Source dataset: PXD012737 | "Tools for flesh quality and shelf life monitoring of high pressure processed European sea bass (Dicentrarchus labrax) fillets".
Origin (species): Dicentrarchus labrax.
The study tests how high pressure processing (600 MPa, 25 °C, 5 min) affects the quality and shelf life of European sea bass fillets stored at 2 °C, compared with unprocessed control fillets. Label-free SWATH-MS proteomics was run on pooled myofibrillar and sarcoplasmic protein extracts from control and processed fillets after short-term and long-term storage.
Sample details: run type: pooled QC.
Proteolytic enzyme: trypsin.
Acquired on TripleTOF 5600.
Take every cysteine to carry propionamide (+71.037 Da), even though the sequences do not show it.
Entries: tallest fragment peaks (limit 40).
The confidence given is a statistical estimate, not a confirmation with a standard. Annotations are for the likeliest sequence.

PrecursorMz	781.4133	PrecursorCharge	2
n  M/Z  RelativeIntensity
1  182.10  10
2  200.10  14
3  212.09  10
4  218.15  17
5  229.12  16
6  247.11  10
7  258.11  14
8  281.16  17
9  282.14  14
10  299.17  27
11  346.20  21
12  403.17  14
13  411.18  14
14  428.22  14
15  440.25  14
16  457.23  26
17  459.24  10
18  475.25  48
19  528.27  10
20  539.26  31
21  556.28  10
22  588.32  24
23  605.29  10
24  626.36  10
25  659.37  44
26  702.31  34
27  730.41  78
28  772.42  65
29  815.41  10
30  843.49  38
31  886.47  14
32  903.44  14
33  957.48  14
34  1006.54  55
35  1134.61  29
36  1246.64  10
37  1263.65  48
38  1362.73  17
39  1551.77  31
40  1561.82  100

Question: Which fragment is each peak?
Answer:
  218.15 y2 +AK
  346.20 y3 +Q
  475.25 y4 +E
  588.32 y5 +I
  659.37 y6 +A
  730.41 y7 +A
  843.49 y8 +L
  1006.54 y9 +Y
  1134.61 y10 +Q
  1263.65 y11 +E
  1362.73 y12 +V
  200.10 b2 +QA
  299.17 b3 +V
  428.22 b4 +E
  556.28 b5 +Q
  903.44 b8 +YLA
  457.23 y4-H2O
  1246.64 y11-NH3
  281.16 b3-H2O
  282.14 b3-NH3
  411.18 b4-NH3
  539.26 b5-NH3
  702.31 b6-NH3
  957.48 b9-NH3
  528.27 a5
  772.42 precursor-H2O++
  1561.82 precursor
  229.12 VE internal
  258.11 EQ internal

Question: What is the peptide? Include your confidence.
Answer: QAVEQYLAAIEQAK
ID confidence: near certain

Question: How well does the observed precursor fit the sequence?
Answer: Calculated m/z 781.4147 implies an error of -1.7 ppm.

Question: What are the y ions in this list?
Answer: y2, y3, y4, y5, y6, y7, y8, y9, y10, y11 and y12.

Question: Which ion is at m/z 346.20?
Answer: You are looking at y3 at m/z 346.20, which corresponds to the last 3 residues (QAK), charge 1+.

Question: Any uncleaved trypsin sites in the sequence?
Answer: Count: 0.